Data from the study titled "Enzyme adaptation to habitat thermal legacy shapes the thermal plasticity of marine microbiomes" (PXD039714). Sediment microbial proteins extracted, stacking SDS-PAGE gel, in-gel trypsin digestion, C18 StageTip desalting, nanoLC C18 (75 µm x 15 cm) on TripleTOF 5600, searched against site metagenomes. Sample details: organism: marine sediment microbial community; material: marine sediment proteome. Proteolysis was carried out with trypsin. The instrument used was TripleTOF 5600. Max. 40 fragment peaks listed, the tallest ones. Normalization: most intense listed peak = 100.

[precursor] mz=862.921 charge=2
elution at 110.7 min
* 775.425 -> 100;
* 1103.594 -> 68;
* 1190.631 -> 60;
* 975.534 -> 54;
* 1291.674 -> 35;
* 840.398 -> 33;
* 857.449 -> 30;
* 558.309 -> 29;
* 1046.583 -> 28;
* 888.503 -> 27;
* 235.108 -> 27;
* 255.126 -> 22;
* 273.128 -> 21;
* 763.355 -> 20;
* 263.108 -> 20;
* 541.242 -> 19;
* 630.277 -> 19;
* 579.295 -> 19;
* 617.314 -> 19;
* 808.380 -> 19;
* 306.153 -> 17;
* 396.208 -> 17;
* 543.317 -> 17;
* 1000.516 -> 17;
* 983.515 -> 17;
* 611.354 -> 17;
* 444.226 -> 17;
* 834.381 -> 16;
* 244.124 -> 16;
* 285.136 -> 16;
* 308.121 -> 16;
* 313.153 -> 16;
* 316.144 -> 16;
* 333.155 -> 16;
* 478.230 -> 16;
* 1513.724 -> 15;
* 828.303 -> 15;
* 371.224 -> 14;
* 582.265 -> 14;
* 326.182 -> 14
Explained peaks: [(579.295, "y5"), (775.425, "y7"), (888.503, "y8"), (975.534, "y9"), (1046.583, "y10"), (1103.594, "y11"), (1190.631, "y12"), (1291.674, "y13"), (263.108, "b2"), (235.108, "a2")]
Possible sequences:
#1 DFGNTSGASLPVTMTAR (confidence 0.99)
PTMs: none; Theoretical neutral mass: 1723.8199 Da; Share of listed intensity explained: 44%; Bond coverage: 9 of 16; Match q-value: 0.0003; Observed mass: 1723.827 Da; Order taken from the database: D1-F2, G3-N4, P11-V12, T13-R17